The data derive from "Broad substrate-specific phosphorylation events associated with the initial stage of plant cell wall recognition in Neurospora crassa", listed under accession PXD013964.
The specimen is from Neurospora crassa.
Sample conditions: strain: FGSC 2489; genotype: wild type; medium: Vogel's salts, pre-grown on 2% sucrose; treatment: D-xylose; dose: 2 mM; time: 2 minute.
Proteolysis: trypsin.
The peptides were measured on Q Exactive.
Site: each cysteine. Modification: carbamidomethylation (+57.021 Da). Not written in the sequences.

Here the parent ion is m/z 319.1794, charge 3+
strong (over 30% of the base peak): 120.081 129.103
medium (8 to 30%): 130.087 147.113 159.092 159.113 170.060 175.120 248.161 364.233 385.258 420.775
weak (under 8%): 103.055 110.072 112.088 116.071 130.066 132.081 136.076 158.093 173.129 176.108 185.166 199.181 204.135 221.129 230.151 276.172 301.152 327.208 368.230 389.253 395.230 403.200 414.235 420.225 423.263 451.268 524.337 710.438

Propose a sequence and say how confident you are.
* LKGDFFTK [confident, 99%]

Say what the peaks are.
y1 = 147.113, y2 = 248.161, y3 = 395.230, b4 = 414.235, y1-18 = 129.103, y1-17 = 130.087, y2-18 = 230.151, y2-17^2 = 116.071, internal KGD = 301.152, F immonium = 120.081